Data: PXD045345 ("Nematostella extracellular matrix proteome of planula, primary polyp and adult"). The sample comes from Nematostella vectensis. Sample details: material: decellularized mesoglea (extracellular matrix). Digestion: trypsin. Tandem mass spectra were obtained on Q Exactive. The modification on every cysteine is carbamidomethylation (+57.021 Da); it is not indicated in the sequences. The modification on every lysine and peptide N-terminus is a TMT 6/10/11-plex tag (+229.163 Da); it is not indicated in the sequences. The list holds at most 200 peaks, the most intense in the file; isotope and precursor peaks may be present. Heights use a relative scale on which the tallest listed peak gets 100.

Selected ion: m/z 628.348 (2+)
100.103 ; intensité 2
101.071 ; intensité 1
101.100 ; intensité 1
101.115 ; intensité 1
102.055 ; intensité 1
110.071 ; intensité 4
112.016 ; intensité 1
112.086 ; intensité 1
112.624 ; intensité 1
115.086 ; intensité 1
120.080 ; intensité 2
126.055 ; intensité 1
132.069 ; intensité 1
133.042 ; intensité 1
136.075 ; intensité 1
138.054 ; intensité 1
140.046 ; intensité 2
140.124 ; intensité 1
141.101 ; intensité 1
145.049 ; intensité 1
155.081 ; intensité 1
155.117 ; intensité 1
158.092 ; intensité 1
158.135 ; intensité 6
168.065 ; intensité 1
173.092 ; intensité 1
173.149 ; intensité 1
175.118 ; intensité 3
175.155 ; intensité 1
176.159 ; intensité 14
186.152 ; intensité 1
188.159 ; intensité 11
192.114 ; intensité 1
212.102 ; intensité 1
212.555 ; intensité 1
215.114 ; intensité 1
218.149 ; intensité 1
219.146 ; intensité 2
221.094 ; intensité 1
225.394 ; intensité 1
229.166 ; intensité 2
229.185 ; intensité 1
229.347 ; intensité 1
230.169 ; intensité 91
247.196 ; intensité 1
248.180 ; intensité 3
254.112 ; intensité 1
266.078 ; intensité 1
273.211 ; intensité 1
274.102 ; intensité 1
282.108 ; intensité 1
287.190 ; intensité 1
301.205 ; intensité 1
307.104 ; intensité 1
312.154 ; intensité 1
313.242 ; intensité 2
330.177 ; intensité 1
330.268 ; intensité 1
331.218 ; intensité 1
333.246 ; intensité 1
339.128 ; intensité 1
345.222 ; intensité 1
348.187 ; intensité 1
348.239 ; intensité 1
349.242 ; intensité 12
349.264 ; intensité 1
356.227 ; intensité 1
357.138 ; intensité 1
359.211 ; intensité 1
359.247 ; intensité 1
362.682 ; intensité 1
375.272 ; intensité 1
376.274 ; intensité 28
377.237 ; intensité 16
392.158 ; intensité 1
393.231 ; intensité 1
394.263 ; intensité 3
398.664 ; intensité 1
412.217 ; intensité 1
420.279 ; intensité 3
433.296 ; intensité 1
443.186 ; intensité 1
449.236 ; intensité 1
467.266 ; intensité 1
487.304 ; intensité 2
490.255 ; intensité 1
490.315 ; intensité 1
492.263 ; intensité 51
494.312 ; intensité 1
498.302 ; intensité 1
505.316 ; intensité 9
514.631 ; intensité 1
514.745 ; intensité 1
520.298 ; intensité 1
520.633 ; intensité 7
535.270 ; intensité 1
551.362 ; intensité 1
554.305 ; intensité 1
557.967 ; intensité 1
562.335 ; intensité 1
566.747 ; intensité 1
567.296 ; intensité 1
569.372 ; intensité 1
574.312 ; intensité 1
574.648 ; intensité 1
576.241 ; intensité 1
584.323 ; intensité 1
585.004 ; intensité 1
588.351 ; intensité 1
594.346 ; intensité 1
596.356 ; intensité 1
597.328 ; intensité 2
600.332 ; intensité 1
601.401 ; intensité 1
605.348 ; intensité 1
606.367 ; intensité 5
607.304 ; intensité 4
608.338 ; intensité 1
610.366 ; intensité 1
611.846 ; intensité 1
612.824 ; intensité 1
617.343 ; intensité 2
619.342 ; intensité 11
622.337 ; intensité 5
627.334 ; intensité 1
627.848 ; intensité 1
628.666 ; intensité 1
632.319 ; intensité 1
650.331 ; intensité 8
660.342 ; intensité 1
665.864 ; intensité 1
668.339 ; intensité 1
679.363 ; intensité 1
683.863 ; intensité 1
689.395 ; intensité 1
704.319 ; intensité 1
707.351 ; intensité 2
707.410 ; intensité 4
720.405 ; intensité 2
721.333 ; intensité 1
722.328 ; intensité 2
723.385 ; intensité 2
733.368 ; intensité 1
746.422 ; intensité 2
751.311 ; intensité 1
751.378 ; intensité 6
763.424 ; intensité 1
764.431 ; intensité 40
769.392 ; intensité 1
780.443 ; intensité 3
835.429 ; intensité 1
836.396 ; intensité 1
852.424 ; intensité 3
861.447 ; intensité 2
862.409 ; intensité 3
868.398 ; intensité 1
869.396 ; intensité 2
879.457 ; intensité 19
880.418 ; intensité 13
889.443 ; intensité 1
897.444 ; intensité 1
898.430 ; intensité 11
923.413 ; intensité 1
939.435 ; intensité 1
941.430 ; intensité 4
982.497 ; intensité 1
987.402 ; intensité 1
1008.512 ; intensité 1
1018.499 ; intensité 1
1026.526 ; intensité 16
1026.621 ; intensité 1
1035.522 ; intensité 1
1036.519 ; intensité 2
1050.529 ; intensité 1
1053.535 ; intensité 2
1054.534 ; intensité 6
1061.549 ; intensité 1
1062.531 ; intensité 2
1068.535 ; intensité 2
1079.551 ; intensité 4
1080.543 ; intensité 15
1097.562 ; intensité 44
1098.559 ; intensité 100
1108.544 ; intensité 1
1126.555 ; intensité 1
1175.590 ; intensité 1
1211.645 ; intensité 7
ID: FDGTTEK
ID confidence: 99%
Modifications: only the fixed ones
Formula: C50[13C]8H92N10[15N]2O18
Monoisotopic mass: 1254.6862 Da
Bond coverage: 6 of 6
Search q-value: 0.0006
Fragment ions:
376.274  y1
505.316  y2
606.367  y3
707.410  y4
764.431  y5
879.457  y6
377.237  b1
492.263  b2
650.331  b4
751.378  b5
880.418  b6
359.247  y1-NH3
487.304  y2-H2O
588.351  y3-H2O
689.395  y4-H2O
746.422  y5-H2O
861.447  y6-H2O
632.319  b4-H2O
733.368  b5-H2O
862.409  b6-H2O
349.242  a1
622.337  a4
723.385  a5
852.424  a6
619.342  prec-H2O(2+)
274.102  int DGT
102.055  Imm-E
120.080  Imm-F
230.169  tag ion